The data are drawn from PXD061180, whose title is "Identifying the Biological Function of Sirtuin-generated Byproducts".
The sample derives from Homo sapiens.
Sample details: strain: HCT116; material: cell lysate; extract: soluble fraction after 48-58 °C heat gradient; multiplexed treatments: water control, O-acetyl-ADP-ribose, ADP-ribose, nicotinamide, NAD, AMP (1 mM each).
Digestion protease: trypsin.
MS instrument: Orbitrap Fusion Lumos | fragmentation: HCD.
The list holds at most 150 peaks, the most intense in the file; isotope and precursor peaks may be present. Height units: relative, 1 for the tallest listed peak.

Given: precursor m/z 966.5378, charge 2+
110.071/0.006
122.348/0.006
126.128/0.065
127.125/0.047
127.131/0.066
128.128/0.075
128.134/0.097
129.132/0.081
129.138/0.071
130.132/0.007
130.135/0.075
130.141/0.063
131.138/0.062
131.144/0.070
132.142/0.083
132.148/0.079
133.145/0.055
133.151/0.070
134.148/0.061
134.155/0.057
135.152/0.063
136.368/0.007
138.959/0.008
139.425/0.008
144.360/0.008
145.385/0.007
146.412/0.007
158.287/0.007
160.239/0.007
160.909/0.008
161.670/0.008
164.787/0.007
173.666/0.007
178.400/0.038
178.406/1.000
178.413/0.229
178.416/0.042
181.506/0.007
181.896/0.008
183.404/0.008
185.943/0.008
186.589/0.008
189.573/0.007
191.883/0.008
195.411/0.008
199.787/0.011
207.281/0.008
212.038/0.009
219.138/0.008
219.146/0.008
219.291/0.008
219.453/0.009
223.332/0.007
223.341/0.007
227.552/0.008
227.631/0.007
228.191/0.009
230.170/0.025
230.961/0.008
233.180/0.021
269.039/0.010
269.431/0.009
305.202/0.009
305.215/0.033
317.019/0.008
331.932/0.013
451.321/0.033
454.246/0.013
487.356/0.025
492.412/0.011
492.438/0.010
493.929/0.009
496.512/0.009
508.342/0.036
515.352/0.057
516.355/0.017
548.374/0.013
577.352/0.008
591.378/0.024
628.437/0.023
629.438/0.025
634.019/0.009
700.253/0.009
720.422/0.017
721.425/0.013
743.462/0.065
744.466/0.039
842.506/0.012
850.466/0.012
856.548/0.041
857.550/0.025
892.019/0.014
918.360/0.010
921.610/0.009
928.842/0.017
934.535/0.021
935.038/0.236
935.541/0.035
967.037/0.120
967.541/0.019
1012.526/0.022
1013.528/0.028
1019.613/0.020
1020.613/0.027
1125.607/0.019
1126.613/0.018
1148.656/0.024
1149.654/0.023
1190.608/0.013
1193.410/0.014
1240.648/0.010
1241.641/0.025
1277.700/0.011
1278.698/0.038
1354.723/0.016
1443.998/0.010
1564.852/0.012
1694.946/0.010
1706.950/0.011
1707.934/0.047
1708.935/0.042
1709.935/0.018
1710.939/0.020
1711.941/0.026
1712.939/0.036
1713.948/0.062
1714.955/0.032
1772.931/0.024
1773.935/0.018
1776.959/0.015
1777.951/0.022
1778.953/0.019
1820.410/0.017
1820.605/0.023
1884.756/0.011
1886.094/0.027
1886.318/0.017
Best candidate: (+304.21)-PIIDLYEEM(+15.99)GK(+304.21), probability 90%
Modified residues: a TMTpro tag on the N-terminus, oxidation on M9 and a TMTpro tag on K11
Chemical formula: C75[13C]14H144N14[15N]4O26S
Calculated monoisotopic mass: 1931.0571 Da
Bonds covered: 9 of 10
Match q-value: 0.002
Source protein: UMP-CMP kinase (CMPK1, P30085)
Residues: 161-171
Taxon: Homo sapiens
Order taken from the database: P1-I2
Fragment annotation:
ion	m/z
y1	451.32
y2	508.34
b2	515.35
b3	628.44
b4	743.46
b5	856.55
b6	1019.61
b7	1148.66
b8	1277.70
y3-CH4SO	591.38
y4-CH4SO	720.42
y6-CH4SO	1012.53
y7-CH4SO	1125.61
y8-CH4SO	1240.65
a2	487.36
parent-CH4SO 2+	934.54
whole tag	305.22
tag reporter	126.13
tag reporter	127.13
tag reporter	127.13
tag reporter	128.13
tag reporter	128.13
tag reporter	129.13
tag reporter	129.14
tag reporter	130.13
tag reporter	130.14
tag reporter	130.14
tag reporter	131.14
tag reporter	131.14
tag reporter	132.14
tag reporter	132.15
tag reporter	133.15
tag reporter	133.15
tag reporter	134.15
tag reporter	134.16
tag reporter	135.15
b2 isotope	516.36
y4-CH4SO isotope	721.43
b4 isotope	744.47
b5 isotope	857.55
y6-CH4SO isotope	1013.53
y7-CH4SO isotope	1126.61
b7 isotope	1149.65